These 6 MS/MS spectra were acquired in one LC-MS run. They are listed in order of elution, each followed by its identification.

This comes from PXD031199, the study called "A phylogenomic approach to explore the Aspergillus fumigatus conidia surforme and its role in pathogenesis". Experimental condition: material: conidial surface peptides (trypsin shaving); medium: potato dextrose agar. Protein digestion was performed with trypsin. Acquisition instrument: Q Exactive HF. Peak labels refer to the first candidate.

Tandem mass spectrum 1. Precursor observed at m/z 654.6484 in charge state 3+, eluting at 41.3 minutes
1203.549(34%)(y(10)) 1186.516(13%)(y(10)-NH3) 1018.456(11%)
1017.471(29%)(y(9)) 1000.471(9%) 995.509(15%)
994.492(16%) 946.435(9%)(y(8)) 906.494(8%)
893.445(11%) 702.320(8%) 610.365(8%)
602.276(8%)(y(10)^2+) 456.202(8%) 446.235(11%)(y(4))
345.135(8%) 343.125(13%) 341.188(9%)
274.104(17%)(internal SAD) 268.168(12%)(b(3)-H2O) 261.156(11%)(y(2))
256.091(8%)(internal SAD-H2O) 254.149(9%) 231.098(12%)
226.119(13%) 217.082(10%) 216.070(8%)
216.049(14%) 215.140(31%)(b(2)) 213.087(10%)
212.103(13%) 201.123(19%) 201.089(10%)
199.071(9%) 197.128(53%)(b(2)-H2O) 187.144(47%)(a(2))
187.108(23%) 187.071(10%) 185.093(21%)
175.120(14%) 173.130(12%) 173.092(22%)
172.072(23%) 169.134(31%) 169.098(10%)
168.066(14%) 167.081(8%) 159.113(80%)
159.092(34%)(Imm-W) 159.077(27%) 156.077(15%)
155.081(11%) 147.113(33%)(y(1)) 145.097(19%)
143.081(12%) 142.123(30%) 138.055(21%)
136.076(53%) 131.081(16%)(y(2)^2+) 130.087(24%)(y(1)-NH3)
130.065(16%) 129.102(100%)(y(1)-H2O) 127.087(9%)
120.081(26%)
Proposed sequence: ITASADSIWANDRDANNK
Probability: 0.90
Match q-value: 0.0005; Specificity: one end was not made by the enzyme; Stretches of unproven order: I1-T2, A3-I8, N11-D14, A15-N16

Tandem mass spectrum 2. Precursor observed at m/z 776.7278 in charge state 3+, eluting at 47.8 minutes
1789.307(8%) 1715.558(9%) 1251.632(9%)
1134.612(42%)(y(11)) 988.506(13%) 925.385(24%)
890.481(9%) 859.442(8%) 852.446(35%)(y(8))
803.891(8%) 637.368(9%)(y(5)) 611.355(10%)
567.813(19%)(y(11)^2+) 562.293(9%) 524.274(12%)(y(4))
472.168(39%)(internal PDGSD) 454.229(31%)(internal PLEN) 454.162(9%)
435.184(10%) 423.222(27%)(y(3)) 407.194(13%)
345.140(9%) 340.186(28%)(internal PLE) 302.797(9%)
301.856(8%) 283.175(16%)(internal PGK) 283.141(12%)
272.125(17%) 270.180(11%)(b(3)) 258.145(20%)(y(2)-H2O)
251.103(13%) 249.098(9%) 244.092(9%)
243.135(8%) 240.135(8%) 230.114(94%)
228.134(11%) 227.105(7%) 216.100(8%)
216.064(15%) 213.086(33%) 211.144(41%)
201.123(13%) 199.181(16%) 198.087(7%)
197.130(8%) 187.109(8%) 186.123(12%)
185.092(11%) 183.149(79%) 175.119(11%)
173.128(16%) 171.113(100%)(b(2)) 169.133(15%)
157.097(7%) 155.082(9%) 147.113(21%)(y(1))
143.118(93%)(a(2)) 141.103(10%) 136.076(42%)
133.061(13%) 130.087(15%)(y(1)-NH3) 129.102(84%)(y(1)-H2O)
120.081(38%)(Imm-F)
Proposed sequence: AVVPLENPDGSDPGKSGALTFEK
Probability: 0.90
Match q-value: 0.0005; Specificity: one end was not made by the enzyme; Stretches of unproven order: A1-V2, P4-D12, P13-K15, S16-A18, F21-E22

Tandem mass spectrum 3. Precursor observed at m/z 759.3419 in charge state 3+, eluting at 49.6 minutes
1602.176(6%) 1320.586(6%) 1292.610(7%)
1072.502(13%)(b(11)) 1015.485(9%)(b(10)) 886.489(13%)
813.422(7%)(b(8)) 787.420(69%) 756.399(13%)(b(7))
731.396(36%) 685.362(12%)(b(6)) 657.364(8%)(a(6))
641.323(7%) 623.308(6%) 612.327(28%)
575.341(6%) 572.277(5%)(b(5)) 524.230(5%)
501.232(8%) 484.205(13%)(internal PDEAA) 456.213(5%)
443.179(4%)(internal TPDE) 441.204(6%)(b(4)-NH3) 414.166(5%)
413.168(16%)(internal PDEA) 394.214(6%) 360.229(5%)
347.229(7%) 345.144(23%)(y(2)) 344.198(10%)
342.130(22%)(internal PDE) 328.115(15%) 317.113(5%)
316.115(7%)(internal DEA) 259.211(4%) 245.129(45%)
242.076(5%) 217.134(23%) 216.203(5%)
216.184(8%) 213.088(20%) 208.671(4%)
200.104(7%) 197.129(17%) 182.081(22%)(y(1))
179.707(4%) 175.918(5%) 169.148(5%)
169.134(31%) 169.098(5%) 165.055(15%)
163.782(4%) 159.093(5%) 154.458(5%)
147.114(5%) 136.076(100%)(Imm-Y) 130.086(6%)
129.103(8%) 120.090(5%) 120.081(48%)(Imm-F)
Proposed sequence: TARENLAGSDGFTPDEAAQYY
Probability: 0.90
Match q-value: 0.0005; Specificity: one end was not made by the enzyme; Stretches of unproven order: T1-N5, S9-D10, F12-Q19

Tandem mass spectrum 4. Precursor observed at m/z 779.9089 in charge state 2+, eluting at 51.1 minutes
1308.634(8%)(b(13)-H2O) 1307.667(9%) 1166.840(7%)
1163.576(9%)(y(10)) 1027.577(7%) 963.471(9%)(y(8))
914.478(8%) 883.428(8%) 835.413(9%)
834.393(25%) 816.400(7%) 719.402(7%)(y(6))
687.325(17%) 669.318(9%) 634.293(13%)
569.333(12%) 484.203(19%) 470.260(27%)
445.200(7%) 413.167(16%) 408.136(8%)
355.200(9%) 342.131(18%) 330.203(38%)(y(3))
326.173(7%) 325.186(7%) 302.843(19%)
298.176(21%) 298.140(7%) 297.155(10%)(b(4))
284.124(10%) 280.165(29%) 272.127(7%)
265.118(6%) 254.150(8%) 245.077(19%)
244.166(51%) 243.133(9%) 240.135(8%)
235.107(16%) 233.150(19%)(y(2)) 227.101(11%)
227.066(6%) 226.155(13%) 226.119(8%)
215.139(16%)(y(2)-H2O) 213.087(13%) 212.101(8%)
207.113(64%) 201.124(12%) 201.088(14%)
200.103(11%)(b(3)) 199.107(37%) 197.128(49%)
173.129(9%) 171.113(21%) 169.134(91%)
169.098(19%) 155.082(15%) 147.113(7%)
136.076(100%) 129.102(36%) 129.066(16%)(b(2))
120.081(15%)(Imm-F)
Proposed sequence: GAAPVTVDEKNFPTL
Probability: 0.85
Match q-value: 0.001; Specificity: one end was not made by the enzyme; Stretches of unproven order: G1-A2, T6-V7, D8-E9, K10-F12, T14-L15

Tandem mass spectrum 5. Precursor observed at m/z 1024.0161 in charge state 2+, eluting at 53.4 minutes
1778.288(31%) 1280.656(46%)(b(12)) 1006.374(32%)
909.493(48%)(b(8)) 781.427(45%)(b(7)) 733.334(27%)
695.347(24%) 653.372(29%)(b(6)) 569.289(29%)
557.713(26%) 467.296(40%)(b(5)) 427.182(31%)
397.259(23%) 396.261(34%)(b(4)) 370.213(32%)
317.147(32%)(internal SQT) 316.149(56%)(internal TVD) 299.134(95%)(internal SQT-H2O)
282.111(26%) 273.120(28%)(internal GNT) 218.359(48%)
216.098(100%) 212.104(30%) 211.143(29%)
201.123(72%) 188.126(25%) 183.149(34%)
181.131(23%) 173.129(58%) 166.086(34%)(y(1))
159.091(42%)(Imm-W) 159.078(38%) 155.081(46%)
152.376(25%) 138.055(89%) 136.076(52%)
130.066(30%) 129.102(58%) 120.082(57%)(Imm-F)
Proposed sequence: KGPIAWQQGNTVSQTVDAF
Probability: 0.90
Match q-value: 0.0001; Specificity: one end was not made by the enzyme; Stretches of unproven order: K1-I4, G9-V12, S13-A18

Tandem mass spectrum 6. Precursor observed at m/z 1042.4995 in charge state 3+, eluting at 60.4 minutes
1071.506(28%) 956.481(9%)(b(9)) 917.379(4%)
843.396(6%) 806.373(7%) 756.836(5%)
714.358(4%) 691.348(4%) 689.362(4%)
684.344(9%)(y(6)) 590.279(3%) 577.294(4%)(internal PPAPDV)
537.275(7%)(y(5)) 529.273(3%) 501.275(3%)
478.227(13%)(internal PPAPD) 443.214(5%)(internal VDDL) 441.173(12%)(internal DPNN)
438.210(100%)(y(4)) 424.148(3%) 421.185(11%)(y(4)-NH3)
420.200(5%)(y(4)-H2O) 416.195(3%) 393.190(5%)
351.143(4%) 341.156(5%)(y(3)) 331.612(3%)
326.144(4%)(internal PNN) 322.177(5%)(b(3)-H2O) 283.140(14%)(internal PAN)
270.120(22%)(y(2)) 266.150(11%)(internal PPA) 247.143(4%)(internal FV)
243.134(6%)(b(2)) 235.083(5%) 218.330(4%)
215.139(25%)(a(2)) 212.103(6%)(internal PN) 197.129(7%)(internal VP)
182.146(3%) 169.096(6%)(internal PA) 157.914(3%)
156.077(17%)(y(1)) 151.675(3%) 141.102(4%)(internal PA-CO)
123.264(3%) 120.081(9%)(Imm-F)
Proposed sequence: ELPPAPDVHELDPNNDFVDDLVFVPANH
Probability: 0.90
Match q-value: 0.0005; Specificity: one end was not made by the enzyme; Stretches of unproven order: E1-L2, P3-H9, E10-V22